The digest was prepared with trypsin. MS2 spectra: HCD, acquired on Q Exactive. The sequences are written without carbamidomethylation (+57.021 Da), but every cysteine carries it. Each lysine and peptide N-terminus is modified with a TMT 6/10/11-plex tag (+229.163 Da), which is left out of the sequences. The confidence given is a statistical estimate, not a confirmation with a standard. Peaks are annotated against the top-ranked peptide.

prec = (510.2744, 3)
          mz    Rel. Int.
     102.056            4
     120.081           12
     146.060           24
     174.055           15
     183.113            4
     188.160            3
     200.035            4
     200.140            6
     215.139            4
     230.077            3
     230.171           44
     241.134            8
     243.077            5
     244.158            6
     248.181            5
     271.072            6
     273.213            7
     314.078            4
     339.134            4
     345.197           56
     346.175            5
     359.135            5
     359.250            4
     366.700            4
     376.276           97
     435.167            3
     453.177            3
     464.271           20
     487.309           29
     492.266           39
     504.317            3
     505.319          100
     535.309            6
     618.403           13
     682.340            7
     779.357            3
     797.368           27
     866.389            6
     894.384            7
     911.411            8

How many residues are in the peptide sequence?
Residues: 8.

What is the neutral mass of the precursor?
The expression (m/z − 1.00728) × 3 evaluates to 1527.801 Da.

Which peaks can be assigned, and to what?
505.319 -> y2 | 376.276 -> y1 | 345.197 -> b1 | 230.171 -> tag ion | 492.266 -> b2 | 487.309 -> y2-H2O | 797.368 -> b4 | 464.271 -> a2 | 618.403 -> y3 | 120.081 -> imm(F) | 911.411 -> b5 | 894.384 -> b5-NH3 | 682.340 -> b3 | 244.158 -> y2-H2O^2 | 102.056 -> imm(E) | 359.250 -> y1-NH3 | 779.357 -> b4-H2O | 453.177 -> int. FW[Trp->Kynurenin]D | 230.077 -> int. DN

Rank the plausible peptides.
DFW[Trp->Kynurenin]DNLEK [good, 90%]

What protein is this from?
Apolipoprotein A-I (Apoa1, Q00623), residues 93 to 100.

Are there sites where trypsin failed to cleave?
None.

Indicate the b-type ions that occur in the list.
b1, b2, b3, b4 and b5.

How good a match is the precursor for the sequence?
The computed m/z is 510.2731; the error is therefore +2.5 ppm.